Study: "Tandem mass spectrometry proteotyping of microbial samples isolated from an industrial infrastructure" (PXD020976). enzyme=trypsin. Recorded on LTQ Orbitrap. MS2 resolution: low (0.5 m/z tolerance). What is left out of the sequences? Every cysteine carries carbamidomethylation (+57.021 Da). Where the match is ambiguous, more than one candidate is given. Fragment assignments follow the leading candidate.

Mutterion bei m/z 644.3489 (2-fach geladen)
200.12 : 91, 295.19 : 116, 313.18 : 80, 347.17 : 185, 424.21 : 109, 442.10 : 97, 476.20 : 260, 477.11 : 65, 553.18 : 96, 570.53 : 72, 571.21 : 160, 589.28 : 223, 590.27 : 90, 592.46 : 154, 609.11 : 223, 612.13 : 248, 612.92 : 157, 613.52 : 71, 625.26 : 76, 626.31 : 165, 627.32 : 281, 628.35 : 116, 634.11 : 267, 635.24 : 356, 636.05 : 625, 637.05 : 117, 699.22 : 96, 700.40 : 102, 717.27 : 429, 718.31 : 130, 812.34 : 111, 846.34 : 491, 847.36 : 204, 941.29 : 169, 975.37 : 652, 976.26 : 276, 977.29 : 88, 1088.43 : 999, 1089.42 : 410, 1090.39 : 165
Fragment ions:
y9 1088.43
y8 975.37
y7 846.34
y6 717.27
y9 13C 1089.42
precursor-H2O^2+ 635.24
y8 13C 976.26
y4 476.20
y5 589.28
y7 13C 847.36
y3 347.17
b8 941.29
b5 571.21
y6 13C 718.31
b3-H2O or y5^2+ 295.19
b7 812.34
b4-H2O 424.21
b4 442.10
b6 699.22
b5-H2O 553.18
b2 200.12
y5 13C 590.27
b3 313.18
y4 13C 477.11
Best match: AKLEEQIETAR
Assignment confidence: near certain, 99%
Mods: none
Chemical formula: C54H94N16O20
Precursor mass error: +0.2 ppm
Bond coverage: 7 of 10
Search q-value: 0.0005
Observed mass: 1286.683 Da
Stretches of unproven order: A1-K2, T9-R11